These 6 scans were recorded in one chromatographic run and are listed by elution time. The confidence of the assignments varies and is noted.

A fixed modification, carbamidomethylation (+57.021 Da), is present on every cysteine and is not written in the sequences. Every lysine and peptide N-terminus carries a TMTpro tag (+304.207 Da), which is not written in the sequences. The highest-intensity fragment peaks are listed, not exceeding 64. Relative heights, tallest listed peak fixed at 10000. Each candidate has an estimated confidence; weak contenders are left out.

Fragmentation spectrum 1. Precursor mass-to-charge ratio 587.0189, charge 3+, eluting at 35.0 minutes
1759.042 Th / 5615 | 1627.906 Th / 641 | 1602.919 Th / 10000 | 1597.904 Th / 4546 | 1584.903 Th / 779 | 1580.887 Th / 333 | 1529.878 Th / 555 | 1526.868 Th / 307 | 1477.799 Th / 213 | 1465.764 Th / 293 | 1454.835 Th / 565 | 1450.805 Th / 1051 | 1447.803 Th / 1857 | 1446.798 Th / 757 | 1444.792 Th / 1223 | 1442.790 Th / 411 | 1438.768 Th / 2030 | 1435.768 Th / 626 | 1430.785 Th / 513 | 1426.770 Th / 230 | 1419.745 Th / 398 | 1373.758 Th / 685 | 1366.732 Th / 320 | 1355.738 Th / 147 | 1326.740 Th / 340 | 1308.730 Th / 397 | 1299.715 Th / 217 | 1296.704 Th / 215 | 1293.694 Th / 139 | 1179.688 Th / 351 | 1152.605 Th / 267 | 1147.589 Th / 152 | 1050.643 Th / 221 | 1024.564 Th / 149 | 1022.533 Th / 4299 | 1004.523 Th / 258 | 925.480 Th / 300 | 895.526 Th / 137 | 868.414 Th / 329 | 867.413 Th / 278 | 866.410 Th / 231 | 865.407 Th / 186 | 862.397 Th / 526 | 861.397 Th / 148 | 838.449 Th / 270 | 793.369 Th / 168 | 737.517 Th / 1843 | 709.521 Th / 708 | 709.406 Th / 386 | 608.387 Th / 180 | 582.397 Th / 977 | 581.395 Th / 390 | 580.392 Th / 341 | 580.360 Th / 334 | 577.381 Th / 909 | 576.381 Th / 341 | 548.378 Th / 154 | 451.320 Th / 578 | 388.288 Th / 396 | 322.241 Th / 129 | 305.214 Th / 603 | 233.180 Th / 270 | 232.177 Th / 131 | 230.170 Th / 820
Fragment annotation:
305.214,whole tag
451.320,y1
580.360,y2
709.406,y3
709.521,a1
737.517,b1
838.449,y4
925.480,y5
1004.523,y6-18
1022.533,y6
1050.643,b4
1179.688,b5
1308.730,b6
1759.042,p
Likeliest peptide: KPSEEEK
Estimated probability: 0.99
Theoretical neutral mass: 1758.0345 Da; Bond coverage: 6 of 6; Order not fixed by the main ion series: none

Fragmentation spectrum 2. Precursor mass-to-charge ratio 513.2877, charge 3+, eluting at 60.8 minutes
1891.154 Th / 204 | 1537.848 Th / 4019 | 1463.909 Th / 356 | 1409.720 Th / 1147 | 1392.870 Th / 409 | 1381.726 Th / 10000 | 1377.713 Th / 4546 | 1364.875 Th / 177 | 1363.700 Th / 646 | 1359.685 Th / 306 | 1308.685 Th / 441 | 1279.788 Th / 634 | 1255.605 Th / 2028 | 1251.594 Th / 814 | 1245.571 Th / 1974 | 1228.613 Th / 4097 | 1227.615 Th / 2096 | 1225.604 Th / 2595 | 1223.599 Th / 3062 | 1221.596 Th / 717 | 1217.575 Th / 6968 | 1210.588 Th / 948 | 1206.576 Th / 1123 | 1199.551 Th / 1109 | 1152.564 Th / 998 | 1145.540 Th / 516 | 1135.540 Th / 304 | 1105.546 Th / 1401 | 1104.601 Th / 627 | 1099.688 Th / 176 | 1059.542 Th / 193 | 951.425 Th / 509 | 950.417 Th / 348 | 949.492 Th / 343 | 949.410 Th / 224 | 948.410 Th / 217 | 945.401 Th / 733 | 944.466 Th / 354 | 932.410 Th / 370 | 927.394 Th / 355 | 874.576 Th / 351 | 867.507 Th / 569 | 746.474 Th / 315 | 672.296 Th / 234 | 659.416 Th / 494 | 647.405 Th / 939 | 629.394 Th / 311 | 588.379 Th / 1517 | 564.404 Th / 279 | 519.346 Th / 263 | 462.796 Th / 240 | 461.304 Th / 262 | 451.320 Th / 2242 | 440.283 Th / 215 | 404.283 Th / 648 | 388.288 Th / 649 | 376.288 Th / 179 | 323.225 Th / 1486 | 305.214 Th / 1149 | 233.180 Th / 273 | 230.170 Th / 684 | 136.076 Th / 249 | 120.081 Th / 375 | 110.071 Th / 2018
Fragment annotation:
110.071,Imm-H
305.214,whole tag
451.320,y1
1537.848,p
Likeliest peptide: HHHQNEK
Estimated probability: 0.60
Alternative assignments: something else - 0.40

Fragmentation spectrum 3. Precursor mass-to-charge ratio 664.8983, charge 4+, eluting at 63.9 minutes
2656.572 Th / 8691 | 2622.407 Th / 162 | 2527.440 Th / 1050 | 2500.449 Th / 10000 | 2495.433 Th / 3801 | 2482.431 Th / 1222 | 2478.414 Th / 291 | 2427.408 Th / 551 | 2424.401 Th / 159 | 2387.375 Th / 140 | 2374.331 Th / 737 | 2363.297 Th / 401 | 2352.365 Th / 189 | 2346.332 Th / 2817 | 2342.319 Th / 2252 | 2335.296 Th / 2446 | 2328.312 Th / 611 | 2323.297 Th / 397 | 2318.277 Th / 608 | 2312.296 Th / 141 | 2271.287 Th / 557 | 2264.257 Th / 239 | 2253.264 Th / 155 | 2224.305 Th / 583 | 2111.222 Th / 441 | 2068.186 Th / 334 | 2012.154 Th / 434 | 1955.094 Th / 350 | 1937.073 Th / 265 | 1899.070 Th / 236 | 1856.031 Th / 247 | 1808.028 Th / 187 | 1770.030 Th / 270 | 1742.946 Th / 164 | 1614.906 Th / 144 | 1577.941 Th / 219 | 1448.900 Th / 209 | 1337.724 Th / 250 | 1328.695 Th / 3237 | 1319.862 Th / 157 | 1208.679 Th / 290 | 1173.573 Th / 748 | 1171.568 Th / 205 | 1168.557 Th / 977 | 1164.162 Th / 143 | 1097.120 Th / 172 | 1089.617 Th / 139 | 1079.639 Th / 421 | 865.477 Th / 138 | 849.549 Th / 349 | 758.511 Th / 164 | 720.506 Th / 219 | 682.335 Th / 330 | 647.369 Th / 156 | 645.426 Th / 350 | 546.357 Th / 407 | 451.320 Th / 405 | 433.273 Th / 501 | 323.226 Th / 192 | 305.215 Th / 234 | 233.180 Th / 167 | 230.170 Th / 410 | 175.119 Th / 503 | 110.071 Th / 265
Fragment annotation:
175.119,y1
305.215,whole tag
433.273,b1
546.357,b2
645.426,b3
720.506,y3
758.511,b4
849.549,y4
1079.639,y6
1208.679,y7
1319.862,b6
1337.724,y8
1448.900,b7
1577.941,b8
1770.030,y9
1808.028,b10
1899.070,y10
1937.073,b11
2012.154,y11
2111.222,y12
2224.305,y13
2656.572,p
Likeliest peptide: QIVLEKEETEELKR
Estimated probability: 0.90
Theoretical neutral mass: 2655.5629 Da; Bond coverage: 11 of 13; Order not fixed by the main ion series: T9-E10, L12-K13

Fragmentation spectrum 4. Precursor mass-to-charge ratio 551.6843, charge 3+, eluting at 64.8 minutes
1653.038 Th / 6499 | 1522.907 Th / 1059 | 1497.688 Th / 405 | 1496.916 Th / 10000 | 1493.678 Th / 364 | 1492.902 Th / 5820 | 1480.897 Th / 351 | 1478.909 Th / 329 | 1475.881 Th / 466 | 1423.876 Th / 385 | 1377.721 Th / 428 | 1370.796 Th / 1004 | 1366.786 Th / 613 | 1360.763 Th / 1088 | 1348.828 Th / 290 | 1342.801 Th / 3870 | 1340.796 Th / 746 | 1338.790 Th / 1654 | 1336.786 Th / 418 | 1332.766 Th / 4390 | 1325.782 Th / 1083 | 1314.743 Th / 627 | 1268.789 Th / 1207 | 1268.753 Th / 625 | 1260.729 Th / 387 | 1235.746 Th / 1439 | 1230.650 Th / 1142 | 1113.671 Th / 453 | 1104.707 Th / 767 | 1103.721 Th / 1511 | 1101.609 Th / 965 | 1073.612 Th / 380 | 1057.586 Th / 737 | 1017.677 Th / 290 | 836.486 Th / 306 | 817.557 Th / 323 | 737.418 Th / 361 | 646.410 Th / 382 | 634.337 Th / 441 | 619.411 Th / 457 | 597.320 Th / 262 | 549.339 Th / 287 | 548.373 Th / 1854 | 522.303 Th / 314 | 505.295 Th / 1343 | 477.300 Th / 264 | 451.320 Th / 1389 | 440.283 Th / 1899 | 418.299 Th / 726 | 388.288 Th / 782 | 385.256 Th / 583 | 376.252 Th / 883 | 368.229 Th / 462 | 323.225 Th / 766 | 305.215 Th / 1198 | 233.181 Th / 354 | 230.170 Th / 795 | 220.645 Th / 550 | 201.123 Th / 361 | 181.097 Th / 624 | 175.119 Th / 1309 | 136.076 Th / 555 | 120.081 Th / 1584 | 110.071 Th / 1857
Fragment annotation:
175.119,y1
305.215,whole tag
368.229,y3-17
385.256,y3
418.299,b1
549.339,b2
737.418,b4
817.557,y4
836.486,b5
1017.677,y6
1104.707,y7
1235.746,y8
1268.789,b6
1653.038,p
Likeliest peptide: LMSTVKPLR
Estimated probability: 0.90
Theoretical neutral mass: 1652.0304 Da; Bond coverage: 7 of 8; Order not fixed by the main ion series: P7-L8

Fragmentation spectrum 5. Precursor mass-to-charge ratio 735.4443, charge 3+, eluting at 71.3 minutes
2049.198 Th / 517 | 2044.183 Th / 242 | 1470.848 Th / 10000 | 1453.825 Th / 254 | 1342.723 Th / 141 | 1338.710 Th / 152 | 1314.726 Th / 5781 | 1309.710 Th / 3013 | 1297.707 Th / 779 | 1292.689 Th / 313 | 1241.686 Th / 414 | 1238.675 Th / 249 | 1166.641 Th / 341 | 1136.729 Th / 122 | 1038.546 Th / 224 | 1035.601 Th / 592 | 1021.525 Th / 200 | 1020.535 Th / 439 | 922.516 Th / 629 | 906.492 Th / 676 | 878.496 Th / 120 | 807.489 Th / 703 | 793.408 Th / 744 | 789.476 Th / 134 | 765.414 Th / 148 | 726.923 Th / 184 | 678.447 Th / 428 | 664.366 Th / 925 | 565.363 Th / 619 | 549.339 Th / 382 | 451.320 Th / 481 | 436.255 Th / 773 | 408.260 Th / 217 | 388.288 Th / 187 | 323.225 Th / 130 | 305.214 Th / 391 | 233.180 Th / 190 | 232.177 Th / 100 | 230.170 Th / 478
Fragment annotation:
305.214,whole tag
1136.729,b5
Likeliest peptide: KTNLALVIGTHSWR
Estimated probability: 0.60
Alternative assignments: something else - 0.40

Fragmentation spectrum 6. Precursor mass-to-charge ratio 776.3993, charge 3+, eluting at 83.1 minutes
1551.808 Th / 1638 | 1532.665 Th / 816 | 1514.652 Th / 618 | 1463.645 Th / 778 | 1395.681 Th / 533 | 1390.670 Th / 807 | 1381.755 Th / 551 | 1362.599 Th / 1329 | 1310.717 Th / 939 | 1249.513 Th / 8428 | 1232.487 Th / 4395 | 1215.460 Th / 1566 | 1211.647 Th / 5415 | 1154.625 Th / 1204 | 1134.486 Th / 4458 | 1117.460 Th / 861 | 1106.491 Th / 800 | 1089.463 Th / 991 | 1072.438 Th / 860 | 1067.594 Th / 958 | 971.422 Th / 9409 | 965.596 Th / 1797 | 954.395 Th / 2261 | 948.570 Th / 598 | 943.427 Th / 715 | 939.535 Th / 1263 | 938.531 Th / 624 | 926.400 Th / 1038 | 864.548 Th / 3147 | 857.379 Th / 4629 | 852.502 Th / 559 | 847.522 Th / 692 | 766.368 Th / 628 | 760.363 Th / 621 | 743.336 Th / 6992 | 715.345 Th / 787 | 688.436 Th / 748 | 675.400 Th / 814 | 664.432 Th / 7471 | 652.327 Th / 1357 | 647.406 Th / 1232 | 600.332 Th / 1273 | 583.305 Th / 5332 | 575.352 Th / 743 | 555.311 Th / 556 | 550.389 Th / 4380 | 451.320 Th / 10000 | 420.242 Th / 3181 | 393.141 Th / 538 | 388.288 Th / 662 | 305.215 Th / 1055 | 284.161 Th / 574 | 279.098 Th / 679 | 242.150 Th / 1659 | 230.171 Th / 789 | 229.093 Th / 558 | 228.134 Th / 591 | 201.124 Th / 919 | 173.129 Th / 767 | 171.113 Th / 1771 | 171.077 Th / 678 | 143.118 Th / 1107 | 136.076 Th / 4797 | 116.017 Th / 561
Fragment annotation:
136.076,Imm-Y
173.129,internal-SL-28
201.124,internal-SL
228.134,internal-LN
229.093,internal-NN
279.098,internal-YD
305.215,whole tag
393.141,internal-NYD
420.242,b1
451.320,y1
550.389,y2
555.311,a2
583.305,b2
647.406,y3-17
664.432,y3
715.345,a3
743.336,b3
847.522,y5-17
857.379,b4
864.548,y5
943.427,a5
948.570,y6-17
954.395,b5-17
965.596,y6
971.422,b5
1106.491,a6
1117.460,b6-17
1134.486,b6
1232.487,b7-17
1249.513,b7
1362.599,b8
1463.645,b9
1532.665,b10-18
Likeliest peptide: DYCNNYDLTSLNVK
Estimated probability: 0.99
Theoretical neutral mass: 2326.1760 Da; Bond coverage: 12 of 13; Order not fixed by the main ion series: S10-L11

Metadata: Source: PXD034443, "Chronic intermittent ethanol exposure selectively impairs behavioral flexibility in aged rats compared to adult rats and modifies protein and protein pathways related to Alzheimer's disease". Organism: Rattus norvegicus. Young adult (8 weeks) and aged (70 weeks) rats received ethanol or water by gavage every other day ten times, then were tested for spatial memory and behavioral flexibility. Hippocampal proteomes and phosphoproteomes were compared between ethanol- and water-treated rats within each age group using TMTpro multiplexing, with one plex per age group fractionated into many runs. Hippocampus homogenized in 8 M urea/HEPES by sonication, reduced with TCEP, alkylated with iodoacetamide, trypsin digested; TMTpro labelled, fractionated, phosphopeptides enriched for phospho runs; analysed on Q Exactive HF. The sample: material: hippocampus; time: young adult (8 weeks old at start); tmt mix: ethanol gavage and water gavage rats; fraction: 2. Cleaved with trypsin. Data were collected on Q Exactive HF.